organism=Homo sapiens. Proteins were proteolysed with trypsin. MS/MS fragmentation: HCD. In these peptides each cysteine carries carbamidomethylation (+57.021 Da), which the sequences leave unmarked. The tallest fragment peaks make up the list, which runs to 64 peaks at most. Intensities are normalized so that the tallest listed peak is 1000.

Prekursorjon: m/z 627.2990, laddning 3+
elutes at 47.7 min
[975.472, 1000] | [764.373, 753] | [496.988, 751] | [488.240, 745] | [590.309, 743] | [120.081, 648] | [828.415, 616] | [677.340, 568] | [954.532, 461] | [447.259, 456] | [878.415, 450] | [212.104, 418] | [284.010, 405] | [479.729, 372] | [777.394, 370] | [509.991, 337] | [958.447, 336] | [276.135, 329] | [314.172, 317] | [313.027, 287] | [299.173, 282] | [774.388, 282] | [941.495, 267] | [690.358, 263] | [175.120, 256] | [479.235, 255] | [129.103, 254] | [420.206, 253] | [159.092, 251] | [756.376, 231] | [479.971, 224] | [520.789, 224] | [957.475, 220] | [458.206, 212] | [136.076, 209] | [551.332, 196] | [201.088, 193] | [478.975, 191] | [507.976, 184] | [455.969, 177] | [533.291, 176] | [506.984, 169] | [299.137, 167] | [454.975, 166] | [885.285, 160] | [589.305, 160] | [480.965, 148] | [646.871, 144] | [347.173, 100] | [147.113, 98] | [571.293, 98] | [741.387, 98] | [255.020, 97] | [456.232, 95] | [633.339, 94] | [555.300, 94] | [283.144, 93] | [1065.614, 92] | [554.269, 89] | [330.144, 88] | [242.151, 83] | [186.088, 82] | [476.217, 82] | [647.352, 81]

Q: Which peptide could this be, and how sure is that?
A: EAFQLQGMPNSSGLMNR [99%]

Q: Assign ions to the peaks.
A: imm(F) at 120.081; y1+ at 175.120; QG internal at 186.088; b2+ at 201.088; PN internal at 212.104; QL internal at 242.151; FQ internal at 276.135; PNS internal at 299.137; LQG internal at 299.173; b3-H2O+ at 330.144; AFQ internal at 347.173; y3+ at 420.206; b4-H2O+ at 458.206; b4+ at 476.217; y9-H2O++ at 479.235; y9-NH3++ at 479.729; y9++ at 488.240; y4+ at 533.291; b5-H2O+ at 571.293; b5+ at 589.305; y5+ at 590.309; y6+ at 677.340; b7-H2O+ at 756.376; y7+ at 764.373; b7+ at 774.388; y8+ at 878.415; y9-H2O+ at 957.475; y9-NH3+ at 958.447; y9+ at 975.472

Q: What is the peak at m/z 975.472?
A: m/z 975.472, ion y9+, the last 9 residues (PNSSGLMNR), charge 1+.

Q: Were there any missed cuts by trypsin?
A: None.